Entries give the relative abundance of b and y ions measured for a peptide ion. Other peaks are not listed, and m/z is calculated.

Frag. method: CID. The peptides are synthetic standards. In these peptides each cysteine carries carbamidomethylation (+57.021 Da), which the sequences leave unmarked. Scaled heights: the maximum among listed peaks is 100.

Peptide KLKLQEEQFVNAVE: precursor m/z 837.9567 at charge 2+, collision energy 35
370.281	3 "b3"
432.209	4 "y4"
483.365	3 "b4"
531.277	3 "y5"
611.424	5 "b5"
622.356	4 "b10++"
678.346	2 "y6"
679.377	12 "b11++"
714.896	49 "b12++"
740.466	7 "b6"
764.430	100 "b13++"
773.909	2 "y13++"
806.404	4 "y7"
869.509	8 "b7"
935.447	1 "y8"
997.568	12 "b8"
1144.636	9 "b9"
1192.548	1 "y10"
1243.704	23 "b10"
1305.632	2 "y11"
1357.747	2 "b11"
1428.785	2 "b12"
1433.727	2 "y12"

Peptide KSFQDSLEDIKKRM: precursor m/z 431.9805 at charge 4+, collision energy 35
150.058	1 "y1"
216.134	3 "b2"
246.134	13 "b4++"
303.648	13 "b5++"
338.220	39 "y5++"
344.867	9 "y8+++"
347.164	14 "b6++"
363.203	9 "b3"
373.878	21 "y9+++"
395.734	11 "y6++"
403.706	9 "b7++"
412.220	13 "y10+++"
454.906	1 "y11+++"
460.255	100 "y7++"
473.921	4 "b12+++"
491.261	7 "b4"
503.929	4 "y12+++"
516.797	69 "y8++"
525.741	6 "b9++"
532.940	11 "y13+++"
560.313	54 "y9++"
562.349	3 "y4"
606.288	10 "b5"
617.827	57 "y10++"
675.433	3 "y5"
693.320	6 "b6"

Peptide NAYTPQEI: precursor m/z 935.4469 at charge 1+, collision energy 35
450.198	3 "b4"
486.256	100 "y4"
587.304	27 "y5"
675.310	4 "b6"
750.367	12 "y6"
804.352	17 "b7"

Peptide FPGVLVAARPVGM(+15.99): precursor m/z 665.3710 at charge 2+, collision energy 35
223.075	4 "y2"
245.128	5 "b2"
302.150	9 "b3"
401.218	24 "b4"
419.196	38 "y4"
456.277	2 "b9++"
504.803	2 "b10++"
514.302	39 "b5"
543.310	4 "y11++"
554.337	7 "b11++"
575.297	37 "y5"
582.848	9 "b12++"
591.837	26 "y12++"
613.371	52 "b6"
646.334	54 "y6"
684.408	22 "b7"
717.371	100 "y7"
755.445	19 "b8"
816.440	87 "y8"
911.546	57 "b9"
929.524	99 "y9"
1028.592	5 "y10"
1085.614	15 "y11"
1107.667	9 "b11"
1164.689	4 "b12"

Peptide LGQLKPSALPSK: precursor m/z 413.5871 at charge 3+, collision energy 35
166.102	2 "y3++"
171.113	12 "b2"
222.644	1 "y4++"
270.679	3 "b5++"
299.171	15 "b3"
331.198	21 "y3"
350.205	20 "y7++"
444.282	3 "y4"
454.782	3 "b9++"
470.795	26 "y9++"
515.319	2 "y5"
534.824	47 "y10++"
540.350	4 "b5"
546.824	1 "b11++"
563.335	100 "y11++"
602.351	3 "y6"
699.404	16 "y7"
795.472	6 "b8"
908.556	1 "b9"

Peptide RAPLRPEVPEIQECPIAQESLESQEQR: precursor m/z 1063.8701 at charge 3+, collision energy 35
303.178	11 "y2"
346.222	5 "b6++"
388.680	5 "y6++"
410.743	32 "b7++"
438.282	16 "b4"
445.222	16 "y7++"
460.277	11 "b8++"
508.804	16 "b9++"
553.260	5 "y9++"
560.279	16 "y4"
573.325	47 "b10++"
594.383	26 "b5"
617.289	21 "y10++"
629.867	21 "b11++"
647.311	42 "y5"
652.807	16 "y11++"
691.436	11 "b6"
693.896	47 "b12++"
709.350	21 "y12++"
757.876	16 "y13++"
758.418	100 "b13++"
776.353	37 "y6"
820.479	21 "b7"
837.891	26 "y14++"
838.433	68 "b14++"
886.959	32 "b15++"
889.437	32 "y7"
902.413	53 "y15++"
919.547	21 "b8"
943.501	37 "b16++"
966.442	42 "y16++"
976.469	89 "y8"
979.020	79 "b17++"
1016.600	21 "b9"
1022.984	53 "y17++"
1043.049	63 "b18++"
1087.505	37 "y18++"
1105.512	47 "y9"
1107.570	74 "b19++"
1136.031	32 "y19++"
1145.643	32 "b10"
1151.086	16 "b20++"
1185.566	37 "y20++"
1207.628	26 "b21++"
1233.571	32 "y10"
1250.087	26 "y21++"
1258.727	74 "b11"
1272.150	68 "b22++"
1298.613	26 "y22++"
1304.608	63 "y11"
1315.666	16 "b23++"
1376.664	21 "y23++"
1379.695	32 "b24++"
1386.785	32 "b12"
1417.692	58 "y12"
1444.216	79 "b25++"
1481.732	42 "y25++"
1508.246	26 "b26++"
1514.745	68 "y13"
1515.828	32 "b13"
1517.251	53 "y26++"
1674.775	32 "y14"
1675.858	32 "b14"
1803.818	16 "y15"
1931.876	5 "y16"

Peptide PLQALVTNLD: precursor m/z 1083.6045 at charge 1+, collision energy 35
339.203	7 "b3"
410.240	7 "b4"
523.324	17 "b5"
622.392	34 "b6"
674.372	2 "y6"
723.440	21 "b7"
745.409	2 "y7"
837.483	26 "b8"
873.468	2 "y8"
950.567	100 "b9"

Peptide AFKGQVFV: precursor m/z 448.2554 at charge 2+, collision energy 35
219.113	18 "b2"
265.155	65 "y2"
266.648	9 "b5++"
316.182	3 "b6++"
347.208	12 "b3"
364.223	9 "y3"
389.716	85 "b7++"
404.229	3 "b4"
412.737	2 "y7++"
492.282	1 "y4"
532.288	19 "b5"
549.303	10 "y5"
631.356	100 "b6"
677.398	42 "y6"
778.425	75 "b7"
824.466	1 "y7"

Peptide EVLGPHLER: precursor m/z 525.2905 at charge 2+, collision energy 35
175.119	7 "y1"
229.118	12 "b2"
277.656	8 "y4++"
304.162	9 "y2"
326.182	17 "y5++"
342.202	2 "b3"
354.693	30 "y6++"
373.713	2 "b7++"
399.224	3 "b4"
411.235	100 "y7++"
417.246	16 "y3"
460.769	12 "y8++"
554.305	6 "y4"
633.336	3 "b6"
651.357	34 "y5"
708.379	52 "y6"
746.420	4 "b7"
821.463	27 "y7"
875.462	6 "b8"

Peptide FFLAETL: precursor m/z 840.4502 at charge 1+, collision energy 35
295.144	5 "b2"
408.228	9 "b3"
433.229	4 "y4"
479.265	12 "b4"
546.313	11 "y5"
608.308	38 "b5"
693.382	4 "y6"
709.356	100 "b6"

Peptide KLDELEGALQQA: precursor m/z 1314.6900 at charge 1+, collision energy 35
486.256	3 "b4"
587.315	2 "y6"
599.340	9 "b5"
716.357	4 "y7"
728.383	45 "b6"
785.404	10 "b7"
829.441	6 "y8"
856.441	61 "b8"
958.484	5 "y9"
969.525	95 "b9"
1073.511	2 "y10"
1097.584	98 "b10"
1186.595	3 "y11"
1225.642	100 "b11"